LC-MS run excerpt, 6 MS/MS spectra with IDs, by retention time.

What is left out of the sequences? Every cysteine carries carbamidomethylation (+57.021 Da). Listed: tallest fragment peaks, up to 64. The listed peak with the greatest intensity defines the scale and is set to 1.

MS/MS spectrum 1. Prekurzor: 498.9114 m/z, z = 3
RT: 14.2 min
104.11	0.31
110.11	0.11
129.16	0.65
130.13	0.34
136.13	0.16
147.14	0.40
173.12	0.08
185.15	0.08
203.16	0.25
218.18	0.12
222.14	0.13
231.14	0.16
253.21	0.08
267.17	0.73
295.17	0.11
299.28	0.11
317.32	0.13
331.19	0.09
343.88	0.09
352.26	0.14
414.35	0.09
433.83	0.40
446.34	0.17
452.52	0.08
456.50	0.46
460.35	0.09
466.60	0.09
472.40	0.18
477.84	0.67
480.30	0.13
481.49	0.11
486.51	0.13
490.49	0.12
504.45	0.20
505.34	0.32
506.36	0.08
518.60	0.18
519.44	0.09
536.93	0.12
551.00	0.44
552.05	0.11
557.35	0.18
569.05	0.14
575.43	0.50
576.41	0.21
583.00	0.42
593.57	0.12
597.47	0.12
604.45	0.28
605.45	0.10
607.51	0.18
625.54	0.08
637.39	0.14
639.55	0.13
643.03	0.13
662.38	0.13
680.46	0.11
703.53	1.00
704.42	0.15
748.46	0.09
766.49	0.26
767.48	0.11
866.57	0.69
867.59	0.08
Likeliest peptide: RQYGVM(+15.99)M(+15.99)HEIAK
Match confidence: 99%
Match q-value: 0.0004
Peak annotations: imm H 110.11, a1 or y1-H2O 129.16, imm Y 136.13, y1 147.14, y2 218.18, b4++ 253.21, b2-H2O 267.17, y3 or y8+++ 331.19, y7++ 446.34, y4 460.35, b4 505.34, b4 13C 506.36, b8++ 518.60, b9++ 583.00, y5 597.47, b5 604.45, b5 13C 605.45, b10++ 639.55

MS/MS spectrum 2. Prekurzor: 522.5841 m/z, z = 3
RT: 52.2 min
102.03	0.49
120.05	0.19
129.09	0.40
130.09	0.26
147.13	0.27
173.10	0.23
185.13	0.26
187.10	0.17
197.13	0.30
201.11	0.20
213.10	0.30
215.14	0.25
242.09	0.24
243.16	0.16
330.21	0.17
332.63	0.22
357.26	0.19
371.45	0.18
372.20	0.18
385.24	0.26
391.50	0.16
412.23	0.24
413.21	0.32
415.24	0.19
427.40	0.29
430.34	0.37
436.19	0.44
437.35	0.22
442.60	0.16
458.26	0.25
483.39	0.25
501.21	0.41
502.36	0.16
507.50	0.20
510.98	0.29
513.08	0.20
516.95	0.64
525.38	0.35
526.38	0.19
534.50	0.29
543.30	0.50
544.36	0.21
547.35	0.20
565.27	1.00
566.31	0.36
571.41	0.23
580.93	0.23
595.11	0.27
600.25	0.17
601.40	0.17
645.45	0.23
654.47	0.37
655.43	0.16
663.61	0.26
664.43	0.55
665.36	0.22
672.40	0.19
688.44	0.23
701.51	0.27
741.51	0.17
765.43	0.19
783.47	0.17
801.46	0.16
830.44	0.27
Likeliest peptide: QSDVLEETVEAM(+15.99)AK
Match confidence: 99%
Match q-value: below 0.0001
Peak annotations: y1-H2O 129.09, y1 147.13, y2-NH3 201.11, b4-H2O 412.23, b4-NH3 413.21, b4 430.34, y4 436.19, b9++ 501.21, precursor-H2O+++ 516.95, b5 543.30, b5 13C 544.36, y5 565.27, y5 13C 566.31, y6 664.43, y6 13C 665.36, b6 672.40, b13-H2O++ 701.51, y7 765.43, b7 801.46

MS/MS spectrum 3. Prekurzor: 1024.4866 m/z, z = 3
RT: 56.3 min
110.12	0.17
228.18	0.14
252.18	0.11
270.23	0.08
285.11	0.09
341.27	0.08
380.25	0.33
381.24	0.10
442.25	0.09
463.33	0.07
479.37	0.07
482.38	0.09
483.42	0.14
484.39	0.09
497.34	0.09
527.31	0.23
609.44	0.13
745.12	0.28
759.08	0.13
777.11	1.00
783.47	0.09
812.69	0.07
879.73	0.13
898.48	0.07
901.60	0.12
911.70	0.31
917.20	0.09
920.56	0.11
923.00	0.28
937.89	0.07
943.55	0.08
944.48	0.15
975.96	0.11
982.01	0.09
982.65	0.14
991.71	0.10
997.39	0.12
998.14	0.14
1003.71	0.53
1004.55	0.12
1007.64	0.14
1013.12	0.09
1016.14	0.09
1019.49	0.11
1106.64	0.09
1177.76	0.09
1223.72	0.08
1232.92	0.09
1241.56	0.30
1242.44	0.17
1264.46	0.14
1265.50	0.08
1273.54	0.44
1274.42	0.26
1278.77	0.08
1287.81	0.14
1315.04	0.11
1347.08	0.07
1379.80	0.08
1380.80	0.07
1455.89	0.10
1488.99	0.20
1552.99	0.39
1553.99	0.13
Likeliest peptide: LEHM(+15.99)PDQM(+15.99)VSELLHTTAWHNNTLGHK
Match confidence: 90%
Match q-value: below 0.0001
Peak annotations: imm H 110.12, y3 341.27, b3 380.25, b3 13C 381.24, b4 527.31, y13++ 759.08, y7 783.47, y23+++ 898.48, y8 920.56, y24-H2O+++ 937.89, b25+++ 975.96, b8-NH3 997.39, y9 1106.64, y10 1177.76, y22++ 1273.54, y11 1278.77, y23++ 1347.08, y12 1379.80, y12 13C 1380.80

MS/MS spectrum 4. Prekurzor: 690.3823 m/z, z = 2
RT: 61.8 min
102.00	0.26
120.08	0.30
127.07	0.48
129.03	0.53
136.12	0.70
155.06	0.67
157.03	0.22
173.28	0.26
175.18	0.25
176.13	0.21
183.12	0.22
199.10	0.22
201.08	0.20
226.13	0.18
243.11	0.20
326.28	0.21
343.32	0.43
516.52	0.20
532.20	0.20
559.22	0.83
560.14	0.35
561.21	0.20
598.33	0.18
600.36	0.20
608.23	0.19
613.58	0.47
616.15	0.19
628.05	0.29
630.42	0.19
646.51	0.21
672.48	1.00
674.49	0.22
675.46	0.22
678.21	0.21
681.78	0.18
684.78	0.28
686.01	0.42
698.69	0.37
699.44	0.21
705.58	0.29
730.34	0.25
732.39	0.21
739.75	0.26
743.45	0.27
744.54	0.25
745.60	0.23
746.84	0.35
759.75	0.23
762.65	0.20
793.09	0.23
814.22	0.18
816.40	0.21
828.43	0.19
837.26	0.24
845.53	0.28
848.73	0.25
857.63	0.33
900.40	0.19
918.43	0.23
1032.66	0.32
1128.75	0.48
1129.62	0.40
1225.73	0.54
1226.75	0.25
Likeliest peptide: GPPPPIVYDLPSK
Match confidence: 90%
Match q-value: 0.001
Peak annotations: a2 127.07, y1-H2O 129.03, imm Y 136.12, b2 155.06, y9++ 516.52, y5 or b6 559.22, y11++ 613.58, b9-H2O 918.43, y10 1128.75, y10 13C 1129.62, y11 1225.73, y11 13C 1226.75

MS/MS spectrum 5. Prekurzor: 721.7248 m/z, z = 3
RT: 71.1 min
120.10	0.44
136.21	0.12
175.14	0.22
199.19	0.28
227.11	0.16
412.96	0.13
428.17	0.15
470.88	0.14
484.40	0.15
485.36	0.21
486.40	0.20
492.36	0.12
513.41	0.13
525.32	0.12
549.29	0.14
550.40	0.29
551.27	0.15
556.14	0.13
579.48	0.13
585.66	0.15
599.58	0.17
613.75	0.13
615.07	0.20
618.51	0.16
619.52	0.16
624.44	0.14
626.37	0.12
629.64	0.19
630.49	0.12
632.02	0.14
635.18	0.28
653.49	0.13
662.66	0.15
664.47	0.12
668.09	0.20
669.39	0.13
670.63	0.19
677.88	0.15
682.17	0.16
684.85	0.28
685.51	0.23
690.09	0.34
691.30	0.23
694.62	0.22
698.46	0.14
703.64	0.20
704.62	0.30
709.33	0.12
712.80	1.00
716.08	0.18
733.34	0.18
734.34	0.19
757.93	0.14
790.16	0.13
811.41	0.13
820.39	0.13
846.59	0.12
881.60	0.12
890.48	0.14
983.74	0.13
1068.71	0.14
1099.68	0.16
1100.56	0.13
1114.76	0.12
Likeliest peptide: LLDAATPLPTAPAGTGAVFHSR
Match confidence: 90%
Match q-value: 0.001
Peak annotations: imm F 120.10, y1 175.14, a2 199.19, b2 227.11, b5 484.40, y11++ 550.40, y12++ 585.66, b7 682.17, y14++ 684.85, y16++ 790.16, y11 1099.68, y11 13C 1100.56

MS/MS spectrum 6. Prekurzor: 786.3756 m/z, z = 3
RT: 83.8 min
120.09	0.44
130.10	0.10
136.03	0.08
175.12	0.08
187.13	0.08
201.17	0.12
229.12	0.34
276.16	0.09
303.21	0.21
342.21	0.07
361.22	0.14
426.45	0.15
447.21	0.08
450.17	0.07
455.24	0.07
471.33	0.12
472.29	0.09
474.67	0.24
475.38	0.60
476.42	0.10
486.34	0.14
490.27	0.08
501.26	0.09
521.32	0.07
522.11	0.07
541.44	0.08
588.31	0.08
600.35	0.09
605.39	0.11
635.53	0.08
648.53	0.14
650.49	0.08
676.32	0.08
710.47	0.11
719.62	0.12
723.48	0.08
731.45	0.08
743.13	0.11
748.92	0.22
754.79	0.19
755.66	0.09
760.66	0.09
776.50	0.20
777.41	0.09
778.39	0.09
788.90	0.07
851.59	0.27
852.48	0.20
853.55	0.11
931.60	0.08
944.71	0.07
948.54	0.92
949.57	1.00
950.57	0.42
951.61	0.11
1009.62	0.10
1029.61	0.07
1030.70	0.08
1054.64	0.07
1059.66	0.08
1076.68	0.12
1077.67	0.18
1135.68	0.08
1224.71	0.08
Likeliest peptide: VEIEYPTSSGAFQPPTYEWR
Match confidence: 99%
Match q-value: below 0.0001
Peak annotations: imm F 120.09, imm Y 136.03, y1 175.12, a2 201.17, b2 229.12, b3 342.21, y2 361.22, y6++ 426.45, b4 471.33, y3 490.27, y11++ 676.32, b6 731.45, y6 851.59, y7-NH3 931.60, y7 948.54, y8-NH3 1059.66, y8 1076.68

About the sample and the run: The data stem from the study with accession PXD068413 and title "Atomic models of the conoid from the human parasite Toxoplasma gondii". Organism(s): Toxoplasma gondii. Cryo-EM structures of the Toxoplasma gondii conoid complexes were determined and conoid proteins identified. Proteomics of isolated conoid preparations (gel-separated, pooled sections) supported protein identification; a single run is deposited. Proteins were proteolysed with trypsin. Recorded on Orbitrap Eclipse. The fragment scans are low resolution (about ±0.5 m/z).